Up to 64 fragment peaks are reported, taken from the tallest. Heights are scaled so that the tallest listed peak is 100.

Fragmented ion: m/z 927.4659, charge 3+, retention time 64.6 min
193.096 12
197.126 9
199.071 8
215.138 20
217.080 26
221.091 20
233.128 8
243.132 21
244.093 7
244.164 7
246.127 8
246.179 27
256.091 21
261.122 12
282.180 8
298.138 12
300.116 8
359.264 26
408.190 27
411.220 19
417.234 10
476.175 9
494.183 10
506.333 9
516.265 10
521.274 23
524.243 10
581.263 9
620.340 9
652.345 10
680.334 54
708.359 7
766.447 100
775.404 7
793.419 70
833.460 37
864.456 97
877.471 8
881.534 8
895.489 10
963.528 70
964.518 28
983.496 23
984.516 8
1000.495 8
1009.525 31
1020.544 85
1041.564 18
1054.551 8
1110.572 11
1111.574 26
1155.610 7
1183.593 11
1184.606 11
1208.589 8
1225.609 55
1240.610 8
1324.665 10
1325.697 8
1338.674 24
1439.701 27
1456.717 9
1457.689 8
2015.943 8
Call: ASIDHGVLAVGYGTDVDTNEPYFLVK
Assignment confidence: 0.99
Molecular formula: C126H190N30O41 | Monoisotopic mass: 2779.3705 Da | Intensity explained: 70% | Cleavages seen: 19 of 25 | Source protein: Cysteine protease (PHATRDRAFT_25433, B7FSZ7) | Species: Phaeodactylum tricornutum | Neutral mass: 2779.376 Da | Stretches of unproven order: A1-H5, P21-Y22, V25-K26
Assignments: int. GY-CO (193.10), int. TD-H2O (199.07), int. TD (217.08), int. GY (221.09), int. PY-CO (233.13), int. NE (244.09), a3 (244.16), y2 (246.18), int. PY (261.12), y3 (359.26), int. PYF (408.19), y4 (506.33), int. PYFL (521.27), b5 (524.24), b6 (581.26), int. PYFLV (620.34), b7 (680.33), y6 (766.45), b8-H2O (775.40), b8 (793.42), b9 (864.46), y7-H2O (877.47), y7 (895.49), b10 (963.53), y8 (1009.53), b11 (1020.54), y9 (1110.57), a12 (1155.61), b12 (1183.59), b12 M+1 (1184.61), y10-NH3 (1208.59), y10 (1225.61), b13 (1240.61), y11 (1324.67), y12 (1439.70), b15 (1456.72)

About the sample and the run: Species: Phaeodactylum tricornutum. Sample details: material: cells. Digested with trypsin. The instrument in this experiment was Q Exactive Plus.